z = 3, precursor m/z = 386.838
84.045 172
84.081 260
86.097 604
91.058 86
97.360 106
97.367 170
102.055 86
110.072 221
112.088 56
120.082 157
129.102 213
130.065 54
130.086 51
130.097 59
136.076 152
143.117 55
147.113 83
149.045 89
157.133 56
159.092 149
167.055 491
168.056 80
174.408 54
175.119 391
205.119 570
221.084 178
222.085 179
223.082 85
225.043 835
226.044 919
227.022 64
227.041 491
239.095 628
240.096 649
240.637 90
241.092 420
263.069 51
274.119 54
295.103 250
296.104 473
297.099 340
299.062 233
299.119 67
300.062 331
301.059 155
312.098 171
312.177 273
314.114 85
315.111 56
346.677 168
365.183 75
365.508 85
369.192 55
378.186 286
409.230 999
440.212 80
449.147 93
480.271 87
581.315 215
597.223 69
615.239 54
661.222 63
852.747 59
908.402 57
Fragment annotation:
m/z 175.119: y1
m/z 312.177: y2
m/z 409.230: y3
m/z 205.119: y3²⁺
m/z 480.271: y4
m/z 240.637: y4²⁺
m/z 581.315: y5
m/z 263.069: b2
m/z 449.147: b3
m/z 346.677: y6-H2O²⁺
m/z 440.212: y7-NH3²⁺
m/z 615.239: b5-CH4SO
m/z 661.222: b5-H2O
m/z 84.045: immonium E-H2O
m/z 102.055: immonium E
m/z 110.072: immonium H
m/z 112.088: immonium R-NH3
m/z 159.092: immonium W
Sequence: M[Oxidation]DWETAPHR, 99%
Modifications: oxidation on M1 | Monoisotopic mass: 1157.4924 Da | Intensity explained: 27% | Protein: Peptide chain release factor 2 (prfB, A1B318) | Neutral mass: 1157.492 Da

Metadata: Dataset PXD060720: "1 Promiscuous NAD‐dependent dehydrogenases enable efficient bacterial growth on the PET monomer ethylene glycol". Organism(s): Paracoccus denitrificans SD1. Sample conditions: material: cells. The proteins had been digested by trypsin. How were the spectra acquired? On Orbitrap Exploris 480, using HCD.